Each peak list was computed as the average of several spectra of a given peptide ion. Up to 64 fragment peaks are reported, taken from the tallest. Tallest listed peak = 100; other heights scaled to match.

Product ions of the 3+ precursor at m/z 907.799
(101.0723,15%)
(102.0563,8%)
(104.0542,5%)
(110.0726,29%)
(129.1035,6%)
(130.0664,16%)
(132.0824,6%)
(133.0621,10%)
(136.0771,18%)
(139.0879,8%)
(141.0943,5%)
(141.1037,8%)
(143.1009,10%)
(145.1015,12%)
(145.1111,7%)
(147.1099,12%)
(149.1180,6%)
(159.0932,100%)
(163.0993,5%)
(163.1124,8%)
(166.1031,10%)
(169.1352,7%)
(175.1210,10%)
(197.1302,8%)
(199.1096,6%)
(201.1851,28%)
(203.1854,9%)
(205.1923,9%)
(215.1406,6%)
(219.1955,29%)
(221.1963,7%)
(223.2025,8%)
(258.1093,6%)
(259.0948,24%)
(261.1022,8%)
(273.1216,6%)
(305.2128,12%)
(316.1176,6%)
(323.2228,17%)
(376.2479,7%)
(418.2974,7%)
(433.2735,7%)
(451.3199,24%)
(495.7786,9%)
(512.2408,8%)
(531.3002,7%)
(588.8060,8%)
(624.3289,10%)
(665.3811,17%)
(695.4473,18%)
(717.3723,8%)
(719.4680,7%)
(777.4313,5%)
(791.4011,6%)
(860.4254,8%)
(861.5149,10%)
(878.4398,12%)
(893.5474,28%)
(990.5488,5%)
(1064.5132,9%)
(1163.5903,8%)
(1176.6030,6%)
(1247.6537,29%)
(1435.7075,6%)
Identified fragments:
m/z 133.0621: y1 +N
m/z 860.4254: y9
m/z 791.4011: b5
m/z 878.4398: b6 +S
m/z 1064.5132: b7 +W
m/z 1163.5903: b8 +V
m/z 1435.7075: b11 +SGQ
m/z 273.1216: internal SGQ
m/z 101.0723: Q immonium
m/z 102.0563: E immonium
m/z 159.0932: W immonium
m/z 305.2128: tag ion
Candidate peptides:
* (itraq8)-C(cam)SPAASWVSGQILTVSGGGVQELN (0.90)
PTMs: an iTRAQ 8-plex tag on the N-terminus and carbamidomethylation on C1 | Elemental formula: C110[13C]7H189N32[15N]O39S | Monoisotopic mass: 2720.3746 Da | Protein match: 7alpha-hydroxysteroid dehydrogenase (hdhA, P0AET8) | Residues: 232-255 | Species: Escherichia coli | Residues whose order the peaks leave open: C1-A5, S9-Q11, I12-V15, S16-L23

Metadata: The origin of the sample is Escherichia coli. Fragmentation by HCD.